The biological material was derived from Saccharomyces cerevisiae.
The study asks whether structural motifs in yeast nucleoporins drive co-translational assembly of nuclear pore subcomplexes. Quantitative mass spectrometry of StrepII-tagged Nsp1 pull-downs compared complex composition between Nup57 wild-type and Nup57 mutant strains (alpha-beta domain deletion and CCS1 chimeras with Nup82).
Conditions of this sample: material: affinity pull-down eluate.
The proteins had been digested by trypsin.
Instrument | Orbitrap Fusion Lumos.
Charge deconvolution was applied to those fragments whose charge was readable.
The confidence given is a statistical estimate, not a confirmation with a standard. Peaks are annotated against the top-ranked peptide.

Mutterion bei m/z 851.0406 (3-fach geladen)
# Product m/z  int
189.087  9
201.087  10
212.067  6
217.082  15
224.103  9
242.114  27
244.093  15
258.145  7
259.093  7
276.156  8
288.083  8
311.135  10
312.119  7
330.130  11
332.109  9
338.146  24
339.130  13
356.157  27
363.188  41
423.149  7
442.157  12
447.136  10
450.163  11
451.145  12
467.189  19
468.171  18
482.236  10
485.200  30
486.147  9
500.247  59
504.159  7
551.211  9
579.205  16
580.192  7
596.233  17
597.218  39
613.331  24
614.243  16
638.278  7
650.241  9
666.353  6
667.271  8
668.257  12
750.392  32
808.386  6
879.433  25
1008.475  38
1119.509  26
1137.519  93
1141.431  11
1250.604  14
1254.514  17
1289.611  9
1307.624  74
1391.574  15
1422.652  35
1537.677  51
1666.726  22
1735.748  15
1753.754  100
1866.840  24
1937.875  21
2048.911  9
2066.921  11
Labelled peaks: no assignments
Best candidate: not identified